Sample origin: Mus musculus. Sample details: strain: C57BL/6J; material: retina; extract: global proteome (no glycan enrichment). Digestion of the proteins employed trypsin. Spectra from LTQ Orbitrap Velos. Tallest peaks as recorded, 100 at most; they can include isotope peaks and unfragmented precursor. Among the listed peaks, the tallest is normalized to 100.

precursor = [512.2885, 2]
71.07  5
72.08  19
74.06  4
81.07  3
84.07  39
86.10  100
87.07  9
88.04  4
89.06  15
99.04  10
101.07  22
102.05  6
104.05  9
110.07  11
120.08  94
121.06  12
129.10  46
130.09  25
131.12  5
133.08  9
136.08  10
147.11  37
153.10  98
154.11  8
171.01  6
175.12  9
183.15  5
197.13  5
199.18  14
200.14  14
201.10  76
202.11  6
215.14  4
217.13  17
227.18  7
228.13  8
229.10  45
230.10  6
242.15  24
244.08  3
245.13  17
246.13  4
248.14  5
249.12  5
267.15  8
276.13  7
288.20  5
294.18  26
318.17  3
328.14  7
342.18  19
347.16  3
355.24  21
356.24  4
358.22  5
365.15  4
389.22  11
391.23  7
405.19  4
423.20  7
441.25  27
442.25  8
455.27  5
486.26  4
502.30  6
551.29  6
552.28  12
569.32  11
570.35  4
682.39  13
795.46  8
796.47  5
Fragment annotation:
* 147.11 = y1 +K
* 294.18 = y2 +F
* 441.25 = y3 +F
* 569.32 = y4 +Q
* 682.39 = y5 +L
* 795.46 = y6 +L
* 229.10 = b2 +PM
* 342.18 = b3 +L
* 455.27 = b4 +L
* 551.29 = y4-18
* 552.28 = y4-17
* 201.10 = a2
* 199.18 = int(LL-28)
* 227.18 = int(LL)
* 242.15 = int(LQ)
* 248.14 = int(QF-28)
* 276.13 = int(QF)
* 358.22 = int(MLL)
* 389.22 = int(LQF)
* 423.20 = int(QFF)
* 86.10 = immonium L/I
* 101.07 = immonium Q
* 104.05 = immonium M
* 120.08 = immonium F
* 202.11 = a2 iso1
* 230.10 = b2 iso1
* 442.25 = y3 iso1
* 796.47 = y6 iso1
Peptide matches:
1) PMLLQFFK, probability 99%
PTMs: none | Formula: C51H78N10O10S | Mass error: +0.1 ppm | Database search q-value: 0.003 | Protein match: Ubiquitin carboxyl-terminal hydrolase 7 (Usp7, Q6A4J8) | Species: Mus musculus | Cleavage: one end was not made by the enzyme